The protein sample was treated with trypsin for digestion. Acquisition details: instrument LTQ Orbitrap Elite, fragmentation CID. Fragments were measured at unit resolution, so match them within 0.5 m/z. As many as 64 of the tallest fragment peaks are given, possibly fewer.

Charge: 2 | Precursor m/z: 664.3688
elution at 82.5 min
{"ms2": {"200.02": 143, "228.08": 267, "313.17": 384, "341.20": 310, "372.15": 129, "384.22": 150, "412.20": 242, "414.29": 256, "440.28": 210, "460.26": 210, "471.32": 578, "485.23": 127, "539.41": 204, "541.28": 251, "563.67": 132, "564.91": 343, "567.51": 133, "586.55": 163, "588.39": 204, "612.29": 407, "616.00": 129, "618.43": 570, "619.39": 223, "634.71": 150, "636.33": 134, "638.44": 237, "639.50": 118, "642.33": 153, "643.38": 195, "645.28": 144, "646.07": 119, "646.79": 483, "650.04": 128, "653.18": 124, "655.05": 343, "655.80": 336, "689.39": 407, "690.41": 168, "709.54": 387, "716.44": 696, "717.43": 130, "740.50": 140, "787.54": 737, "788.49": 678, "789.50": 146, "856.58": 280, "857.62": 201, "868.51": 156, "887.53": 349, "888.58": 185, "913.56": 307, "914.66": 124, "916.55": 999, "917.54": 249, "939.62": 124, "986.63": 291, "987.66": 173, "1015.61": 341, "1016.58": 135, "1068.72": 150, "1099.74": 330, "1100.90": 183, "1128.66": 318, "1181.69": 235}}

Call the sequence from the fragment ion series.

The neutral mass calculated from the precursor m/z 664.3688 and charge 2+ is 1326.723 Da.

y series read C-terminus first; origin at water plus a proton (19.018):
y? 460.26: +441.24 = a gap, not read here
y? 588.39: +128.13 = K/Q
y? 716.44: +128.05 = a gap (could be K/Q, or A + G, in either order)
y? 787.54: +71.10 = A
y? 916.55: +129.01 = E
y? 1015.61: +99.06 = V
y? 1128.66: +113.05 = L/I
Last y ion to MH+: 199.07 = a gap (could be A + K/Q, in either order)

Reading the b ions from the N-terminus, with a proton (1.007) as the start:
b2 200.02: +199.01 = a gap (could be A + K/Q, in either order)
b3 313.17: +113.15 = L/I
b4 412.20: +99.03 = V
b5 541.28: +129.08 = E
b6 612.29: +71.01 = A
b? 740.50: +128.21 = a gap (could be K/Q, or A + G, in either order)
b? 868.51: +128.01 = K/Q
b? 939.62: +71.11 = A
b? 1068.72: +129.10 = E
b? 1181.69: +112.97 = L/I
From the final b ion to the full peptide (MH+, water subtracted): 128.03 = K/Q

Result: [199.01]LVEA[128.21](K/Q)AEL(K/Q), incomplete where a mass is shown. Leu and Ile weigh the same, so both are written L.

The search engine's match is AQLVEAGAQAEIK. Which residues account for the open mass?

- AQ: calculated 199.096, observed 199.01
- GA: calculated 128.059, observed 128.21
Total: 1326.714 Da calculated, 1326.723 Da from the precursor.

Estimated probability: 0.99
Annotation: 460.26: y4, 588.39: y5, 716.44: y7, 787.54: y8, 916.55: y9, 1015.61: y10, 1128.66: y11, 564.91: y11++, 200.02: b2, 313.17: b3, 412.20: b4, 541.28: b5, 612.29: b6, 740.50: b8, 868.51: b9, 939.62: b10, 1068.72: b11, 1181.69: b12, 642.33: y6-NH3, 384.22: a4, 655.05: parent-H2O++, 717.43: y7 isotope, 917.54: y9 isotope, 1016.58: y10 isotope